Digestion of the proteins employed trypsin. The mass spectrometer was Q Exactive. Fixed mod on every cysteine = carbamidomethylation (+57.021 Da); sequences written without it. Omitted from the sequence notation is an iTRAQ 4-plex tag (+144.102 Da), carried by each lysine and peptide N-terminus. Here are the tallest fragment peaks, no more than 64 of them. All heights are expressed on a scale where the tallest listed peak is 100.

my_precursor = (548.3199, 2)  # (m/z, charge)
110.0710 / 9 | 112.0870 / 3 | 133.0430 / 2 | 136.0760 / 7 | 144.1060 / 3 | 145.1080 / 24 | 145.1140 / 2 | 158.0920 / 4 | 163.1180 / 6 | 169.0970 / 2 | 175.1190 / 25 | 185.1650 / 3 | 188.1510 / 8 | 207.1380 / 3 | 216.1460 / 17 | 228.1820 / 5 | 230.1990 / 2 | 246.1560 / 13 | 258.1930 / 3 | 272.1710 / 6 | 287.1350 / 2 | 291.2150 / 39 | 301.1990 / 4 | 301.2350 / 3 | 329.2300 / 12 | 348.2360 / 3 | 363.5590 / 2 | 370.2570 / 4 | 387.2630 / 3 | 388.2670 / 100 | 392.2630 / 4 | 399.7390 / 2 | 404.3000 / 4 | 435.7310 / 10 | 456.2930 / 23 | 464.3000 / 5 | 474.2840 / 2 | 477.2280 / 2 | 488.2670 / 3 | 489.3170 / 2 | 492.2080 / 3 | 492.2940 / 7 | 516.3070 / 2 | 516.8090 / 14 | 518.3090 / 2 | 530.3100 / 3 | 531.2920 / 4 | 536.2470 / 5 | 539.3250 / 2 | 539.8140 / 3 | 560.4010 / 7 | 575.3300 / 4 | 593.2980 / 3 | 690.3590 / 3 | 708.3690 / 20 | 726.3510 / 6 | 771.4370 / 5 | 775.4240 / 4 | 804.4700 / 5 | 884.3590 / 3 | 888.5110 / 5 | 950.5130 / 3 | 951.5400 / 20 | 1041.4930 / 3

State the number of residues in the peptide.
7 residues in total.

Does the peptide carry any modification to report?
Negative.

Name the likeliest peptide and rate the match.
ALYTDPK
P(correct): 95%

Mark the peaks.
y1	291.2150
y2	388.2670
b1	216.1460
b2	329.2300
b3	492.2940
b5	708.3690
y2-18	370.2570
b3-18	474.2840
b4-18	575.3300
b5-18	690.3590
a1	188.1510
a2	301.2350
a3	464.3000
Imm-Y	136.0760
tag ion	145.1080

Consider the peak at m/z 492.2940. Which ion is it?
The ion b3 accounts for m/z 492.2940: the first 3 residues (ALY), charge 1+.

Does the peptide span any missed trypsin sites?
There are none.

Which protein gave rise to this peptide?
Retinoid-inducible serine carboxypeptidase (Scpep1, Q920A5), residues 401 to 407.

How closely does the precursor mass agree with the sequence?
The computed m/z is 548.3180; the error is therefore +3.4 ppm.